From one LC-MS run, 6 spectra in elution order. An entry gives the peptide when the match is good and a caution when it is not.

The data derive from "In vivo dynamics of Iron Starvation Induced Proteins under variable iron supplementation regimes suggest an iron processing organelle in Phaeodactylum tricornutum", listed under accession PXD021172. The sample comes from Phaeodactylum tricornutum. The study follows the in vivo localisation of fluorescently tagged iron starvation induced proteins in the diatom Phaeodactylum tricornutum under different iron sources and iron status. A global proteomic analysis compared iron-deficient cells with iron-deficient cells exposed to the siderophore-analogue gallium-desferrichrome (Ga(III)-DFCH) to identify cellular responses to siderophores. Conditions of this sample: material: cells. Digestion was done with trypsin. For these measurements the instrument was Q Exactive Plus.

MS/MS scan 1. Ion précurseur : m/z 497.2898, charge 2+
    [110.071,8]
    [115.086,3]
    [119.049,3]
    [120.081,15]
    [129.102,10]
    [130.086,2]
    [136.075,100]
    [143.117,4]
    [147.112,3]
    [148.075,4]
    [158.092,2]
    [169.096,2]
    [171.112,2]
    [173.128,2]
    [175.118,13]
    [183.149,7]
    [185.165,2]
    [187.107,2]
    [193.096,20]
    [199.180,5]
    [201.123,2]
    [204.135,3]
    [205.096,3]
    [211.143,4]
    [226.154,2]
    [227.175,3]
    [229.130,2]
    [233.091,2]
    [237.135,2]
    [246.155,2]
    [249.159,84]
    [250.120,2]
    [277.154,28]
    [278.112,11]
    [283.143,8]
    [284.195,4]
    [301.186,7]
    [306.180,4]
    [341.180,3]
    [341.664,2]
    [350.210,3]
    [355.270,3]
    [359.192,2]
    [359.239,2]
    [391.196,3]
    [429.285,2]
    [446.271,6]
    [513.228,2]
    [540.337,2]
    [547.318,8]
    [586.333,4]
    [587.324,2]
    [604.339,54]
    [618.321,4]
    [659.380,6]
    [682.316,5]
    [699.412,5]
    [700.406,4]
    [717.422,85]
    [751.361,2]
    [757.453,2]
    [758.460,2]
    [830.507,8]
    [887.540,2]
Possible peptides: {"YLLGTSIAR": "near certain, 99%"}
Chemical formula: C45H76N12O13; Precursor error: -0.4 ppm; Observed mass: 992.565 Da
Fragment matches: {"136.075": "imm(Y)", "143.117": "int LG-28", "158.092": "y1-17", "171.112": "int LG", "173.128": "int SI-28", "175.118": "y1", "199.180": "int LL-28", "201.123": "int SI", "227.175": "int LL", "229.130": "y2-17", "246.155": "y2", "249.159": "a2", "277.154": "b2", "284.195": "int LLG", "350.210": "y7-18^2", "359.192": "int LGTS", "359.239": "y3", "446.271": "y4", "547.318": "y5", "586.333": "y6-18", "604.339": "y6", "699.412": "y7-18", "717.422": "y7", "830.507": "y8"}

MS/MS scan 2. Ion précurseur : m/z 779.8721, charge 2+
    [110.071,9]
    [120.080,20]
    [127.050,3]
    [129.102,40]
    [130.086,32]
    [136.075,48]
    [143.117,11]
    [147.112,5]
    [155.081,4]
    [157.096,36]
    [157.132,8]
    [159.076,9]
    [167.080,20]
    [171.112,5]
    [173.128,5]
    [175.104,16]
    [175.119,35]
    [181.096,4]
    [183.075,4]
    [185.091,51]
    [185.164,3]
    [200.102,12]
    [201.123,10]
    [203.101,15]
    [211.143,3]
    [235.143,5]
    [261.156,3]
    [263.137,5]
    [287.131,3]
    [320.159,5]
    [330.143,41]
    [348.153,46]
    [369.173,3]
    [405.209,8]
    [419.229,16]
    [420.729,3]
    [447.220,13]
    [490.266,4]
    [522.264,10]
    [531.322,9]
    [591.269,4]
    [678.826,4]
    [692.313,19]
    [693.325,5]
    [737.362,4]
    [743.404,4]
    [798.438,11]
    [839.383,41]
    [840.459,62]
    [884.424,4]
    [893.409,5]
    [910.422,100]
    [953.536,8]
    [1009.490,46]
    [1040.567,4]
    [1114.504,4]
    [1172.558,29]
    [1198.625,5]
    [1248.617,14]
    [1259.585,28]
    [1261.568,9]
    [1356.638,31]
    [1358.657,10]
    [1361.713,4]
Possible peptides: {"TTPSYVAFTE[+57.0215]TER": "very likely, 90%"}
Chemical formula: C68H103N17O25; Precursor error: -0.9 ppm; Observed mass: 1557.730 Da
Fragment matches: {"120.080": "imm(F)", "136.075": "imm(Y)", "143.117": "int VA-28", "171.112": "int VA", "175.119": "y1", "185.091": "b2-18", "203.101": "b2", "235.143": "int YV-28", "263.137": "int YV", "287.131": "y2-17", "320.159": "int AFT", "330.143": "int PSY-18", "348.153": "int PSY", "369.173": "b4-18", "405.209": "y3", "419.229": "int VAFT", "447.220": "int PSYV", "591.269": "y4", "678.826": "y11^2", "692.313": "y5", "839.383": "y6", "893.409": "y7-17", "910.422": "y7", "1009.490": "y8", "1172.558": "y9", "1259.585": "y10", "1356.638": "y11"}

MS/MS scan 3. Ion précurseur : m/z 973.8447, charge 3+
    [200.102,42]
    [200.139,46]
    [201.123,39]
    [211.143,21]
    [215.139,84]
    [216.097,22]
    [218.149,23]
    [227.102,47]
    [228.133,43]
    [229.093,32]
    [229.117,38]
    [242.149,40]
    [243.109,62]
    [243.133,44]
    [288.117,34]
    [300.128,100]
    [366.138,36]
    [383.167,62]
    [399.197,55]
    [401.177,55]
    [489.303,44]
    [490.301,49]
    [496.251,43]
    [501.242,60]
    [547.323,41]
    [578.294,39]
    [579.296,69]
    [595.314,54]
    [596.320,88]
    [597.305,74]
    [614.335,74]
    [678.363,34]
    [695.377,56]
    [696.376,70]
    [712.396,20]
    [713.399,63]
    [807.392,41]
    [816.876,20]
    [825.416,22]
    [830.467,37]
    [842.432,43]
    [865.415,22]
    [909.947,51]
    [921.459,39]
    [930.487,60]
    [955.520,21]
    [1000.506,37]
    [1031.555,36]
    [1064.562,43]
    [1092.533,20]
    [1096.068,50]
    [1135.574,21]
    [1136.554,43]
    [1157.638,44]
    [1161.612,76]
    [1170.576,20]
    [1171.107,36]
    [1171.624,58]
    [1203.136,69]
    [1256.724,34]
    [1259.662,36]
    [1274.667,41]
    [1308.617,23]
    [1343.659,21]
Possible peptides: {"ANNTLTIEDSGIGM[+15.9949]TKVDLVNNLGTIAK via the M+1 peak": "very likely, 90%"}
Chemical formula: C123H212N34O45S; Observed mass: 2918.512 Da (M+1 peak)
Fragment matches: {"200.139": "y2-18", "201.123": "y2-17", "218.149": "y2", "228.133": "int GIG", "300.128": "b3", "383.167": "b4-18", "399.197": "int NNLG", "401.177": "b4", "489.303": "y5", "496.251": "b5-18", "597.305": "b6-18", "830.467": "y8", "1031.555": "y20^2", "1096.068": "y21^2", "1157.638": "y11", "1203.136": "y23^2", "1256.724": "y12", "1259.662": "y24^2"}

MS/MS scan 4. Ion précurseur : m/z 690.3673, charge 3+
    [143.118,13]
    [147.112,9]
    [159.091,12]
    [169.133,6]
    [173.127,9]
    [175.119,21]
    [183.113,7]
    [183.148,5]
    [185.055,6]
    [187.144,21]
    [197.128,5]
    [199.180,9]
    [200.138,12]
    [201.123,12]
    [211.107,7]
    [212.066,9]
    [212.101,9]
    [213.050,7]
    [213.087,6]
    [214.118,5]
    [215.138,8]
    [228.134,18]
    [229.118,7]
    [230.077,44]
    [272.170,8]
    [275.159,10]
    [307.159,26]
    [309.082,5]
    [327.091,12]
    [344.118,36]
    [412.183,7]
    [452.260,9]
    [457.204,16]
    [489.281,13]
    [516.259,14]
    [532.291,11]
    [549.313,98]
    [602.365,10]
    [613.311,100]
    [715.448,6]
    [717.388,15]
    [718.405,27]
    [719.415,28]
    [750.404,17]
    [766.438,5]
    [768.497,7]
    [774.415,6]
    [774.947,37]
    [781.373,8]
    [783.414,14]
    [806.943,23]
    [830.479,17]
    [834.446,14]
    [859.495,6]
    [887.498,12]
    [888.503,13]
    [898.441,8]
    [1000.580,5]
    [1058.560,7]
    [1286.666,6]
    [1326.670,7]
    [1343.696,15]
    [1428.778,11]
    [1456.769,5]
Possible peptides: {"DNNLLGK[+42.0470]FNLDGIPPM[+15.9949]PR": "likely, 80%", "DNNLLGK[+42.0470]FNLDGIPP[+15.9949]MPR": "long shot, 5%", "another sequence or form": "long shot, 15%"}
Localization is not certain.
Observed mass: 2068.080 Da
Fragment matches, assuming the first: {"175.119": "y1", "200.138": "int NL-28", "201.123": "int LD-28", "212.066": "b2-18", "213.050": "b2-17", "228.134": "int NL", "229.118": "int LD", "230.077": "b2", "272.170": "y2", "275.159": "y5-64^2", "307.159": "y5^2", "327.091": "b3-17", "344.118": "b3", "452.260": "y4-64", "457.204": "b4", "489.281": "int GK[+42.0470]FN", "516.259": "y4", "549.313": "y5-64", "613.311": "y5", "718.405": "y13-64^2", "719.415": "y7-64", "750.404": "y13^2", "774.947": "y14-64^2", "783.414": "y7", "806.943": "y14^2", "834.446": "y8-64", "898.441": "y8", "1058.560": "b9", "1286.666": "b11", "1326.670": "b12-17", "1343.696": "b12", "1428.778": "a13", "1456.769": "b13"}

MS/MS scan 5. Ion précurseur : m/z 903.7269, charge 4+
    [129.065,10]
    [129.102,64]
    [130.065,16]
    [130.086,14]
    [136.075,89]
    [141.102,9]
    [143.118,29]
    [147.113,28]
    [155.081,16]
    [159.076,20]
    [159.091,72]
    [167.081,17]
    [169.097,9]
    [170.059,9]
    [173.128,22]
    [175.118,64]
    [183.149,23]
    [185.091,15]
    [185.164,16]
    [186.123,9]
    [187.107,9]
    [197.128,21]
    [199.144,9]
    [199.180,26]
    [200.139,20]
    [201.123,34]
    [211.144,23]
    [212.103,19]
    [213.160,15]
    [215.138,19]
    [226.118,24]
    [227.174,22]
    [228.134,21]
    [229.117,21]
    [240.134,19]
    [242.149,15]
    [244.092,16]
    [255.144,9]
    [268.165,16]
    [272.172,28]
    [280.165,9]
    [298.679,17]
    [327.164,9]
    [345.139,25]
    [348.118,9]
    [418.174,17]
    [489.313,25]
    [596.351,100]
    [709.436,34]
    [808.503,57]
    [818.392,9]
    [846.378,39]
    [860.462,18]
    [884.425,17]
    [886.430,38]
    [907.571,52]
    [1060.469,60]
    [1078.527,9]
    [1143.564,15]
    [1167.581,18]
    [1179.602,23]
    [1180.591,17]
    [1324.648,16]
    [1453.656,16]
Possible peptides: {"VSGC[+57.0215]LPAAGAWPPRGNEGLGEALTGADVVVIPAGVPR via the M+1 peak": "very likely, 90%"}
Chemical formula: C159H256N46O48S; Observed mass: 3610.878 Da (M+1 peak)
Fragment matches: {"159.091": "imm(W)", "169.097": "b2-18", "175.118": "y1", "186.123": "y3^2", "187.107": "b2", "226.118": "b3-18", "228.134": "int GLG", "240.134": "int PAA", "244.092": "int GAD", "255.144": "y2-17", "272.172": "y2", "298.679": "y6^2", "345.139": "int TGAD", "418.174": "int SGC[+57.0215]L", "596.351": "y6", "709.436": "y7", "808.503": "y8", "884.425": "b10", "907.571": "y9"}

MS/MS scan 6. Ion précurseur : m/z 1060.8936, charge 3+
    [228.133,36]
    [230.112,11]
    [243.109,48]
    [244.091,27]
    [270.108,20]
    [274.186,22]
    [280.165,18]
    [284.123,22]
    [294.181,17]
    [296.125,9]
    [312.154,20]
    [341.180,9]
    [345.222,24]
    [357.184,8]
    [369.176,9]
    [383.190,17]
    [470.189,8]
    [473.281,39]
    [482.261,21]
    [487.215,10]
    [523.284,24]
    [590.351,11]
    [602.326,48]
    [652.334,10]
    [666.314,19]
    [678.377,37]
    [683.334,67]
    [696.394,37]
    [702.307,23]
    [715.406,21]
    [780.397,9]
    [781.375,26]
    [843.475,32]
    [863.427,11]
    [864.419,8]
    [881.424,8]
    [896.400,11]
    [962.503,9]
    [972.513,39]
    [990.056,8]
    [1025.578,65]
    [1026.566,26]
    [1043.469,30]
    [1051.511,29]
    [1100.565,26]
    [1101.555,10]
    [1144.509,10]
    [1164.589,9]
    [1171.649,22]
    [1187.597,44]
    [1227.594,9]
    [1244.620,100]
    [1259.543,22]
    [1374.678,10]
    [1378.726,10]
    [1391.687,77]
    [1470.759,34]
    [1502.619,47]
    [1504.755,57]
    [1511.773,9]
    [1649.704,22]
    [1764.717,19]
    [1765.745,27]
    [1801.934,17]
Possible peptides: {"TILGPDVPVSGNLDPTVLFGSQEQIEQAVR via the M+1 peak": "very likely, 90%"}
Chemical formula: C140H227N37O47; Observed mass: 3179.659 Da (M+1 peak)
Fragment matches: {"228.133": "int NL", "270.108": "int GPD", "274.186": "y2", "312.154": "int PDV", "341.180": "int PVSG", "345.222": "y3", "369.176": "int GPDV", "383.190": "int LGPD", "473.281": "y4", "602.326": "y5", "678.377": "b7-18", "696.394": "b7", "715.406": "y6", "843.475": "y7", "972.513": "y8", "1100.565": "y9", "1187.597": "y10", "1227.594": "y11-17", "1244.620": "y11", "1378.726": "b14", "1391.687": "y12", "1504.755": "y13", "1801.934": "y16"}